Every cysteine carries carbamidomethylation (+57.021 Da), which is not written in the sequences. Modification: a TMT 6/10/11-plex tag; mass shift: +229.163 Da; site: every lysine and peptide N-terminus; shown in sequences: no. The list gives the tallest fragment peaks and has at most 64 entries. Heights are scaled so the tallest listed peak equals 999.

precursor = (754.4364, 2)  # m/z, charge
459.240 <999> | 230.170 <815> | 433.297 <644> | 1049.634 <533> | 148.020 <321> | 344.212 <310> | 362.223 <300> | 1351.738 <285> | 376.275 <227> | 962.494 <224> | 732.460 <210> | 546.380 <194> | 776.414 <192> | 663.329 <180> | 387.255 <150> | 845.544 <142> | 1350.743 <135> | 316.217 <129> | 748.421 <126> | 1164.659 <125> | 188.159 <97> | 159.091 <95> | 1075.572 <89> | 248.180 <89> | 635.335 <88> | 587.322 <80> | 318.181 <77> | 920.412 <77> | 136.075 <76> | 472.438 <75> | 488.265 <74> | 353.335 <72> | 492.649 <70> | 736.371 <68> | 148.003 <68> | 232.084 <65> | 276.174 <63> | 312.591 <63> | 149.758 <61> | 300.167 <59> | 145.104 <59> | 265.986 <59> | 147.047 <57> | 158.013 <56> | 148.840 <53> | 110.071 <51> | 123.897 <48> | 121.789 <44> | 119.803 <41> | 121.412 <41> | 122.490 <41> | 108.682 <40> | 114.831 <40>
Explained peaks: 376.275 -> y1 | 433.297 -> y2 | 546.380 -> y3 | 732.460 -> y4 | 845.544 -> y5 | 1049.634 -> y7 | 1164.659 -> y8 | 344.212 -> b1 | 459.240 -> b2 | 663.329 -> b4 | 776.414 -> b5 | 962.494 -> b6 | 1075.572 -> b7 | 316.217 -> a1 | 488.265 -> a3 | 635.335 -> a4 | 748.421 -> a5 | 318.181 -> internal GFI | 159.091 -> immonium W | 230.170 -> cleaved tag
Peptide: NN[Deamidated]GFIWIGK (confidence 0.99)
Calculated mass: 1506.8600 Da
Precursor mass error: -1.2 ppm
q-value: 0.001
Protein's organism: Mus musculus
Stretches of unproven order: G3-F4

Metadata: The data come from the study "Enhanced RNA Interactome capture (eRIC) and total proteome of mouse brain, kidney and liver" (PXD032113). Species: Mus musculus. Digested with trypsin. These spectra were measured on Orbitrap Fusion Lumos.